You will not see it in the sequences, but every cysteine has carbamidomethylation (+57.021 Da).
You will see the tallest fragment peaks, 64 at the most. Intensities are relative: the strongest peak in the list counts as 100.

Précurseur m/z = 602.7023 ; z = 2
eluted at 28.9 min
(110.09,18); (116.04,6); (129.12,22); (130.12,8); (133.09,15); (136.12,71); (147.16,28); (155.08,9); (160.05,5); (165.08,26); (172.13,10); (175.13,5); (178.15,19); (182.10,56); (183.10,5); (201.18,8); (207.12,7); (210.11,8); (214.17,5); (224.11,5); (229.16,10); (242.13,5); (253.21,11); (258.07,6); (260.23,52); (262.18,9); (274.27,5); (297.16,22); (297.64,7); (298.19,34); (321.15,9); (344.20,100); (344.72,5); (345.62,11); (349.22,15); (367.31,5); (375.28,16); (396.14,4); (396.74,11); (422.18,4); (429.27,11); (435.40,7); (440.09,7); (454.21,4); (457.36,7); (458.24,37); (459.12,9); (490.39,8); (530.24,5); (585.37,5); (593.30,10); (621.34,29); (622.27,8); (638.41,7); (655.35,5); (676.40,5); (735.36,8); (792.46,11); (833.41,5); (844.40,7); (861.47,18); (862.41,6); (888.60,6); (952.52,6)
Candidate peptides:
* HCCYNGCAY (99%)
Theoretical neutral mass: 1203.3896 Da
Bonds covered: 7 of 8
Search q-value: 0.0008
Neutral mass: 1203.390 Da
Cleavage: one end was not made by the enzyme
Residues the ladder does not order: H1-C2
Peak labels: 136.12 -> imm. Y | 182.10 -> y1 | 458.24 -> b3 | 298.19 -> b2 | 621.34 -> b4 | 253.21 -> y2 | 396.74 -> b6^2+ | 792.46 -> b6 | 593.30 -> a4 | 459.12 -> b3 13C | 735.36 -> b5 | 622.27 -> b4 13C | 952.52 -> b7

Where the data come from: Protein digestion was performed with trypsin. The method of fragmentation was HCD. The fragment scans are low resolution (about ±0.5 m/z).